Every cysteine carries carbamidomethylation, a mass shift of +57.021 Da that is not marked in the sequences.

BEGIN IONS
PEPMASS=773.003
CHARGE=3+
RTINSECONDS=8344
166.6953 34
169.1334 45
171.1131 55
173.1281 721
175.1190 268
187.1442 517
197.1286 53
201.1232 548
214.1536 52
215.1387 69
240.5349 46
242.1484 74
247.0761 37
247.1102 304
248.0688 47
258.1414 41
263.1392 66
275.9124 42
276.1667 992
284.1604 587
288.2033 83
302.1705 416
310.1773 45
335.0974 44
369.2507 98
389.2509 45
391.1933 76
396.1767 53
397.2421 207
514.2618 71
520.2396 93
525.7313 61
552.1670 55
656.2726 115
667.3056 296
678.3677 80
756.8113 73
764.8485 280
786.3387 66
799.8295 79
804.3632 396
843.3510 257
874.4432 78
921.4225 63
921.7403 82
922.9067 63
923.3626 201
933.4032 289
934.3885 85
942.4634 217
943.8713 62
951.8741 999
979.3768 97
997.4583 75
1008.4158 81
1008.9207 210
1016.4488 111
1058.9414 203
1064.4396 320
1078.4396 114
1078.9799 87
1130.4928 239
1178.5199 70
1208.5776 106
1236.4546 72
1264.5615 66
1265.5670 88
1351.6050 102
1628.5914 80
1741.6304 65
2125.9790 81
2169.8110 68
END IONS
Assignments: 175.1190: y1 +R; 276.1667: y2 +T; 391.1933: y3 +D; 520.2396: y4 +E; 667.3056: y5 +F; 804.3632: y6 +H; 933.4032: y7 +E; 1064.4396: y8 +M; 1264.5615: y10 +SL; 1351.6050: y11 +S; 799.8295: y13^2+ +SC; 843.3510: y14^2+ +S; 923.3626: y15^2+ +C; 951.8741: y16^2+ +G; 1008.4158: y17^2+ +I; 1058.9414: y18^2+ +T; 201.1232: b2 +SL; 302.1705: b3 +T; 284.1604: b3-H2O; 397.2421: b4-H2O; 173.1281: a2; 171.1131: internal IG; 187.1442: internal LT-CO; 197.1286: internal LT-H2O; 215.1387: internal LT; 248.0688: internal CS; 1265.5670: y10 isotope
First choice: SLTIGCSSCSSLMEHFEDTR 99%
Modified residues: only the fixed ones
Elemental formula: C93H149N27O36S3
Share of listed intensity explained: 67%
Bond coverage: 16 of 19
Protein's organism: Homo sapiens
Stretches of unproven order: S1-L2, S8-C9, S11-L12

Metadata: Species of origin: Homo sapiens. Digestion was done with trypsin. Method used for fragmentation: HCD.